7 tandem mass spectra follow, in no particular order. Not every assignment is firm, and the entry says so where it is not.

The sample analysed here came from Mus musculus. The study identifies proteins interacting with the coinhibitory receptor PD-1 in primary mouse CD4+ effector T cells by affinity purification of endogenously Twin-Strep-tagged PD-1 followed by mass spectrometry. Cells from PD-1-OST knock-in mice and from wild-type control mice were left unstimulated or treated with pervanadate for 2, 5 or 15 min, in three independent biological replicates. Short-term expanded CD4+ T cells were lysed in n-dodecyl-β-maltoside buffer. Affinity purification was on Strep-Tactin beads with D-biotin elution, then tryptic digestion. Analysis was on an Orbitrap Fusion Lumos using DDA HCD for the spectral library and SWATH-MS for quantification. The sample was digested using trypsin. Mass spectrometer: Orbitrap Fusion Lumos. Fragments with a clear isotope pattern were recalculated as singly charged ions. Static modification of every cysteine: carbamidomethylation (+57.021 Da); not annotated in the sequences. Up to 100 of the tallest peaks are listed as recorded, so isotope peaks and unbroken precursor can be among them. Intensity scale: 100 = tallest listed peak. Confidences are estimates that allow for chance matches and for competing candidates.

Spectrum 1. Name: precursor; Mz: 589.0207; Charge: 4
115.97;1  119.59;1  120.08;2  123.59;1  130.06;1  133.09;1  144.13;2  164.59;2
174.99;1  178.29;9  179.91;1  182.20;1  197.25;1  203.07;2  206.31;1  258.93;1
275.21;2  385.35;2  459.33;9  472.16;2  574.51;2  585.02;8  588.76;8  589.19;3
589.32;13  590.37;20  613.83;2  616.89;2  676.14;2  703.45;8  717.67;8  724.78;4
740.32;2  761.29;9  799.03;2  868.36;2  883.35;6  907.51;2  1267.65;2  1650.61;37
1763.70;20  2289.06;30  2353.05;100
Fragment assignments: 275.21 y2 | 459.33 y4 | 703.45 y6 | 717.67 y17^3 | 203.07 b2 | 883.35 b7 | 1650.61 b13 | 1763.70 b14 | 2353.05 precursor
Interpretation: SDLEM[Oxidation]QYETLQEELMALKK + a calcium ion in place of two protons (+37.947 Da) (site open), 0.40; else other, 0.60

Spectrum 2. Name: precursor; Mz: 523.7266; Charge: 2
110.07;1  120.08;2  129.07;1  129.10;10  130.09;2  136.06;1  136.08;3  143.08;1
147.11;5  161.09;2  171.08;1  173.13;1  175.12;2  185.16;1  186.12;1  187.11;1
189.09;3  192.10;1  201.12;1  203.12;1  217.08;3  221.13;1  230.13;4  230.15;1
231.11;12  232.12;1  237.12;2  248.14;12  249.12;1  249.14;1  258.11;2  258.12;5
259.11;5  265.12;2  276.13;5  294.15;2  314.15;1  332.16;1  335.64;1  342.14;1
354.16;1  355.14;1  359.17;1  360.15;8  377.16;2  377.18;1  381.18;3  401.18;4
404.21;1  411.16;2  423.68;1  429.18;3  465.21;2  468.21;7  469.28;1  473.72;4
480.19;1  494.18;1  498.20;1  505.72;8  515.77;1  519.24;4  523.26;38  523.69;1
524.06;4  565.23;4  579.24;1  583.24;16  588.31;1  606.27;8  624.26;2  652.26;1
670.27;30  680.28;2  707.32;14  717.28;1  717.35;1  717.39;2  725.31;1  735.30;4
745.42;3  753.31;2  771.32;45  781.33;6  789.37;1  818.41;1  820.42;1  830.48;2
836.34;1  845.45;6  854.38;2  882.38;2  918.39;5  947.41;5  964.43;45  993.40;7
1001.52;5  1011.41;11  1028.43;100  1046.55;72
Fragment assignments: 147.11 y1 | 294.15 y2 | 381.18 y3 | 468.21 y4 | 583.24 y5 | 670.27 y6 | 335.64 y6^2 | 771.32 y7 | 918.39 y8 | 276.13 b2 | 377.18 b3 | 579.24 b5 | 753.31 b7 | 129.10 y1-H2O | 130.09 y1-NH3 | 230.15 y2-CH4SO | 404.21 y4-CH4SO | 519.24 y5-CH4SO | 565.23 y5-H2O | 606.27 y6-CH4SO | 652.26 y6-H2O | 707.32 y7-CH4SO | 377.16 y7-H2O^2 | 854.38 y8-CH4SO | 258.12 b2-H2O | 259.11 b2-NH3 | 359.17 b3-H2O | 360.15 b3-NH3 | 735.30 b7-H2O | 836.34 b8-CH4SO | 248.14 a2 | 725.31 a7 | 120.08 imm(F) | 249.14 a2+i
Interpretation: QFTSS[Formyl]SSM[Oxidation]K, 0.90
Mass error: +0.0 ppm
Matched intensity: 35%

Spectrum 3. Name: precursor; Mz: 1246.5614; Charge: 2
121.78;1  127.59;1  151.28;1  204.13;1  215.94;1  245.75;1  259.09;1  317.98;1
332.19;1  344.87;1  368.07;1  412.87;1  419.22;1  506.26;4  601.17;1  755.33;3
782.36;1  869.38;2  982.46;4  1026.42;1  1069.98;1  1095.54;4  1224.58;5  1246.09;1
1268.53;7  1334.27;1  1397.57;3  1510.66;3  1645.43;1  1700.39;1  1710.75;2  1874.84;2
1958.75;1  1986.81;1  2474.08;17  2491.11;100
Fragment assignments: 204.13 y2 | 332.19 y4 | 419.22 y5 | 506.26 y6 | 782.36 y8 | 1268.53 y13 | 1397.57 y14 | 1510.66 y15 | 1874.84 y18 | 755.33 b6 | 869.38 b7 | 982.46 b8 | 1095.54 b9 | 1224.58 b10 | 1710.75 b15
Interpretation: EIET[Dehydrated]YHNLLEGGQEDFESSGAGK, 0.20; else E[Dehydrated]IETYHNLLEGGQEDFESSGAGK, 0.10; else EIE[Dehydrated]TYHNLLEGGQEDFESSGAGK, 0.10; else other, 0.60
The site of the modification is ambiguous.

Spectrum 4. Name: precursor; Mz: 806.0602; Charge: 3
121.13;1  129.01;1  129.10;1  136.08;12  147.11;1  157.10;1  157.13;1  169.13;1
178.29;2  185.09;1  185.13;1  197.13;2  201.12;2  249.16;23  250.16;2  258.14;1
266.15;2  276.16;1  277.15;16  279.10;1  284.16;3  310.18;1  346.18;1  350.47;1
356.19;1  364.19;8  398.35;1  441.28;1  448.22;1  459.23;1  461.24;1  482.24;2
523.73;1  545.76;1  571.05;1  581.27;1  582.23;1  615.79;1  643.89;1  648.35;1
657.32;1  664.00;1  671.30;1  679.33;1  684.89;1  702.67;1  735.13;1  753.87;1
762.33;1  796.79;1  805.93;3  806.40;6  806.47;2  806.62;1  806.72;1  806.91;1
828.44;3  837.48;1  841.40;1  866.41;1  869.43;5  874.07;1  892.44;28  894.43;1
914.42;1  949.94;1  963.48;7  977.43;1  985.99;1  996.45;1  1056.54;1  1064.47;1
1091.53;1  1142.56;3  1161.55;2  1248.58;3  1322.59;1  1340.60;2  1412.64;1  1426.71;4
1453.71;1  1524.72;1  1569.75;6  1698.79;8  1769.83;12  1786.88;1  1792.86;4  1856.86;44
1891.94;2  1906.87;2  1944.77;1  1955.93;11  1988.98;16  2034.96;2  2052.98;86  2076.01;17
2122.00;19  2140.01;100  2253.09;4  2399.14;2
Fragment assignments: 147.11 y1 | 276.16 y2 | 648.35 y6 | 892.44 y8 | 963.48 y9 | 482.24 y9^2 | 1698.79 y17 | 1769.83 y18 | 1856.86 y19 | 1955.93 y20 | 2052.98 y21 | 2140.01 y22 | 2253.09 y23 | 277.15 b2 | 364.19 b3 | 461.24 b4 | 1340.60 b14 | 1524.72 b16 | 129.10 y1-H2O | 258.14 y2-H2O | 828.44 y8-CH4SO | 1792.86 y19-CH4SO | 1891.94 y20-CH4SO | 1988.98 y21-CH4SO | 2034.96 y21-H2O | 2076.01 y22-CH4SO | 2122.00 y22-H2O | 346.18 b3-H2O | 1322.59 b14-H2O | 249.16 a2 | 157.10 int(SP-CO) | 157.13 int(IA-CO) | 169.13 int(PV-CO) | 185.09 int(SP) | 185.13 int(IA) | 197.13 int(PV) | 201.12 int(LS) | 266.15 int(SPV-H2O) | 284.16 int(SPV) | 136.08 imm(Y) | 250.16 a2+i
Interpretation: YLSPVSAEGAQGGTIAPM[Oxidation]TGTIEK, carrying a sodium ion in place of a proton (+21.982 Da) at an undetermined site, 0.40; else other, 0.60

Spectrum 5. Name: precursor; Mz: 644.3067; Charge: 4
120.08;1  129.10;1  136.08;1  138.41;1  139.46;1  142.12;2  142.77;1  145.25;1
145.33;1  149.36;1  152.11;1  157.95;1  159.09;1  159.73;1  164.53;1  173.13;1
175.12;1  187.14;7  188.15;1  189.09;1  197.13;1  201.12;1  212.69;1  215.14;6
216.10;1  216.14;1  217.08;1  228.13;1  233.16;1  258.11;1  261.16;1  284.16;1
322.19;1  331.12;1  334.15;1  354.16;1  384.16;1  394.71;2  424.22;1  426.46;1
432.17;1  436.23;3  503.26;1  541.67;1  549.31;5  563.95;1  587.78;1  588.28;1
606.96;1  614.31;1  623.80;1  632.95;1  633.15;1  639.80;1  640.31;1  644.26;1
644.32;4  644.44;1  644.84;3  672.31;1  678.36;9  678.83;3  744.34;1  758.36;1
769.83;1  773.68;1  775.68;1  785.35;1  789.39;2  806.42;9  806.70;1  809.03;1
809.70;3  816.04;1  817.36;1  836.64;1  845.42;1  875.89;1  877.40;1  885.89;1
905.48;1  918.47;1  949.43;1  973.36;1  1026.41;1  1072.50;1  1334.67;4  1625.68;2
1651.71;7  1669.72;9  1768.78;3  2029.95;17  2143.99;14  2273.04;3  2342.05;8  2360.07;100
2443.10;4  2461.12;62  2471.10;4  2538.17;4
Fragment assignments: 175.12 y1 | 322.19 y2 | 436.23 y3 | 549.31 y4 | 678.36 y5 | 806.42 y6 | 905.48 y7 | 1334.67 y12 | 2029.95 y18 | 2143.99 y19 | 1072.50 y19^2 | 2273.04 y20 | 758.36 y20^3 | 2360.07 y21 | 2461.12 y22 | 215.14 b2 | 1669.72 b16 | 1768.78 b17 | 789.39 y6-NH3 | 394.71 y6-H2O^2 | 2342.05 y21-H2O | 2443.10 y22-H2O | 197.13 b2-H2O | 284.16 b3-H2O | 1651.71 b16-H2O | 875.89 b17-H2O^2 | 187.14 a2 | 639.80 precursor-H2O^4 | 173.13 int(TV-CO) | 189.09 int(TS) | 201.12 int(TV) | 217.08 int(SE) | 228.13 int(VQ) | 258.11 int(QE) | 331.12 int(SEN) | 432.17 int(TSEN) | 120.08 imm(F) | 188.15 a2+i | 216.14 b2+i
Interpretation: ITSENPDEGFKPSSGTVQELNFR + a sodium ion in place of a proton (+21.982 Da) (site open), 0.90

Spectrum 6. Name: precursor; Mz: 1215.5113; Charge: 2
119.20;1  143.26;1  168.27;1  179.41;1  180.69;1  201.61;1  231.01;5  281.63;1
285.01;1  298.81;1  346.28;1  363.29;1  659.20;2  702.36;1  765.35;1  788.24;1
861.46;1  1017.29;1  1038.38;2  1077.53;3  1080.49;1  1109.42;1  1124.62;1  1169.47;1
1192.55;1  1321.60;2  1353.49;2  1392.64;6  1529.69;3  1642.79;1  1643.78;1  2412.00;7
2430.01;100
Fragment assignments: 861.46 y7 | 1077.53 y9 | 1192.55 y10 | 1321.60 y11 | 1392.64 y12 | 1529.69 y13 | 765.35 y13^2 | 1642.79 y14 | 659.20 b5 | 788.24 b6 | 1038.38 b8 | 1109.42 b9 | 1353.49 b11 | 2430.01 precursor | 1643.78 y14+i
Interpretation: CEEQ[Ammonia-loss]EELHAEDSEGLTTQWR, 0.35; else other, 0.65

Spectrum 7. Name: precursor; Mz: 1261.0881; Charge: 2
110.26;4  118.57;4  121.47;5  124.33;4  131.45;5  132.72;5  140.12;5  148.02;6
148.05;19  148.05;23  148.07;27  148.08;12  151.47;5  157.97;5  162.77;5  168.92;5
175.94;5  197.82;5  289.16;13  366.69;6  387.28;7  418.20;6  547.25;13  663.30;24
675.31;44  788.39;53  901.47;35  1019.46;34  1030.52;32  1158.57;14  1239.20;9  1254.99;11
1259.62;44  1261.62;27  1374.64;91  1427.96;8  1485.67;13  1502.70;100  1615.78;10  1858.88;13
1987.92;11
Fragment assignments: 289.16 y2 | 418.20 y3 | 547.25 y4 | 675.31 y5 | 788.39 y6 | 901.47 y7 | 1030.52 y8 | 1158.57 y9 | 1374.64 y11 | 1502.70 y12 | 1615.78 y13 | 1858.88 y15 | 1987.92 y16 | 663.30 b6 | 1019.46 b9 | 1485.67 y12-NH3
Interpretation: DFSALES[Formyl]QLQDTQELLQEENR, 0.85; else other, 0.15
Mass error: +0.0 ppm
Matched intensity: 66%